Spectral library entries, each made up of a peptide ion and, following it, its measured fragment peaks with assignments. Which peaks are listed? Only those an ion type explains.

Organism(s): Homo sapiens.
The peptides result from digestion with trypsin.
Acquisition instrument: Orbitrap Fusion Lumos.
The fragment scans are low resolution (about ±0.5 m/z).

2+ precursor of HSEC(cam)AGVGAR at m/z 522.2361
175.15 10 y1
197.13 6 a2
225.15 28 b2
303.19 5 y3
354.26 4 b3
459.33 11 y5
513.39 100 precursor-H2O 2+
530.28 6 y6
690.35 17 y7
691.32 5 y7 isotope
819.41 34 y8
820.35 13 y8 isotope
888.38 6 y9-H2O
906.44 64 y9
907.36 26 y9 isotope
Estimated probability: 0.99